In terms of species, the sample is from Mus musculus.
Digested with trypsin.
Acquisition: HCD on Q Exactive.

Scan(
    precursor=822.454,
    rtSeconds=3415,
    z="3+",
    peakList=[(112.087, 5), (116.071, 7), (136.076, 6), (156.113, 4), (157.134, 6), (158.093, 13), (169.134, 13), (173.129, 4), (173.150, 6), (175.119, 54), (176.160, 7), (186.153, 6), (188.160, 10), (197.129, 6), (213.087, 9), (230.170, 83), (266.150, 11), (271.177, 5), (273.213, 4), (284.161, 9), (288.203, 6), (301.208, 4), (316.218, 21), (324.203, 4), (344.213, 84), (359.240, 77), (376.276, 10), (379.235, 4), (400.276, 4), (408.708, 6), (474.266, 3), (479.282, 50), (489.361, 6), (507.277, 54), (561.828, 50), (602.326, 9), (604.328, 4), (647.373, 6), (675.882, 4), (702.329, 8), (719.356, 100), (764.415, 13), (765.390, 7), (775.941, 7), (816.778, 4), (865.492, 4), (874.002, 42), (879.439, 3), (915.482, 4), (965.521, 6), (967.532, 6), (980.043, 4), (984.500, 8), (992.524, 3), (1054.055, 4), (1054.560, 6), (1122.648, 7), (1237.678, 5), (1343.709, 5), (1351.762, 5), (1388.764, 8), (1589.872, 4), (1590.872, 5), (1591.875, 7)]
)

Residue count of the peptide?
Residue count: 18.

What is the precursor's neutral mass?
That works out to 2464.340 Da: (m/z − 1.00728) × 3.

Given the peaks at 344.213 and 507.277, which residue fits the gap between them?
A residue mass of 163.063, that of tyrosine (Y), matches the observed gap of 163.064.

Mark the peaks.
112.087 (imm. R-NH3), 136.076 (imm. Y), 158.093 (y1-NH3), 169.134 (PV-CO internal), 175.119 (y1), 197.129 (PV internal), 213.087 (PD internal), 230.170 (tag ion), 266.150 (PVS-H2O internal), 271.177 (y2-NH3), 284.161 (PVS internal), 288.203 (y2), 316.218 (a1), 344.213 (b1), 359.240 (y3), 474.266 (y4), 479.282 (a2), 507.277 (b2), 561.828 (y8++), 602.326 (y6), 604.328 (b3), 675.882 (y10++), 702.329 (b4-NH3), 719.356 (b4), 765.390 (y7), 775.941 (y12++), 816.778 (precursor-NH3+++), 865.492 (y14-NH3++), 874.002 (y14++), 915.482 (b6), 980.043 (y16++), 984.500 (b7-H2O), 1054.055 (b15++), 1054.560 (b15++ isotope), 1122.648 (y8), 1237.678 (y9), 1343.709 (b10)

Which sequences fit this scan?
(tmt)-NYPDPVSIIDK(tmt)YGADALR (0.99)

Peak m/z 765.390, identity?
The peak at m/z 765.390 comes from y7, that is, the last 7 residues (YGADALR), charge 1+.

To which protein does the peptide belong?
Isoleucine--tRNA ligase, cytoplasmic (Iars1, Q8BU30), residues 607 to 624.

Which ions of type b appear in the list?
b1, b2, b3, b4, b6, b10 and b15.